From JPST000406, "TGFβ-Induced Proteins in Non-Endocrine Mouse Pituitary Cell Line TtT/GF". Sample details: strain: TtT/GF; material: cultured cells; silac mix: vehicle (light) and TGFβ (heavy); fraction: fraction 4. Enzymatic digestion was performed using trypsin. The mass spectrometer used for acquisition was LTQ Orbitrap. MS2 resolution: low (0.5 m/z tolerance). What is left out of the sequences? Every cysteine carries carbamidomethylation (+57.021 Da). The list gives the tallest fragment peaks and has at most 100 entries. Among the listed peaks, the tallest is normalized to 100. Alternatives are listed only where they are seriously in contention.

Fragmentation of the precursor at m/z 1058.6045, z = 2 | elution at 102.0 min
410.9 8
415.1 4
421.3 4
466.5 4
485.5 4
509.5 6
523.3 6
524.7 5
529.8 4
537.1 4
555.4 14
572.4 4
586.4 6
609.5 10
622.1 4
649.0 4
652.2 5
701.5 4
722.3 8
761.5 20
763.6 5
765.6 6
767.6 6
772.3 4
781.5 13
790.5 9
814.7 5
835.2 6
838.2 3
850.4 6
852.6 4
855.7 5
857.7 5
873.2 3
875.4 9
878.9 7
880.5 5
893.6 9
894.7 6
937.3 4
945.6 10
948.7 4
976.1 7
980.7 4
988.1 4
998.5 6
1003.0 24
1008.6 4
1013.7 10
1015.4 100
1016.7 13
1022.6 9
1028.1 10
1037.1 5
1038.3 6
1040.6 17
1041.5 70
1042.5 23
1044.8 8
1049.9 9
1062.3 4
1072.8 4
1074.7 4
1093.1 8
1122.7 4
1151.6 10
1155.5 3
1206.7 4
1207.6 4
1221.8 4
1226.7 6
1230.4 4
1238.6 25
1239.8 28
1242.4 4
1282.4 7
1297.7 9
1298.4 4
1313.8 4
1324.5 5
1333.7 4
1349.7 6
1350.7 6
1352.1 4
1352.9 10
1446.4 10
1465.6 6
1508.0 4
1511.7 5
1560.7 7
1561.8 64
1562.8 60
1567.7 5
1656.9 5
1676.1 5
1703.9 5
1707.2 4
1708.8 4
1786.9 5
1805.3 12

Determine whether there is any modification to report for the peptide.
Yes, report a heavy SILAC label on R19.

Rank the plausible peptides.
LLGASLPLLSEEQLQLVMR[Label:13C(6)] [very strong]

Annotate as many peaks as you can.
893.6 y7
1022.6 y8
1151.6 y9
1238.6 y10
1561.8 y13
781.5 y13^2
945.6 y17^2
555.4 b6
875.4 y7-H2O
1656.9 y14-H2O
1786.9 b17-H2O
1049.9 parent-H2O^2
894.7 y7 iso1
1562.8 y13 iso1

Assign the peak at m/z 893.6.
Peak m/z 893.6 -> y7: the last 7 residues (QLQLVMR), charge 1+.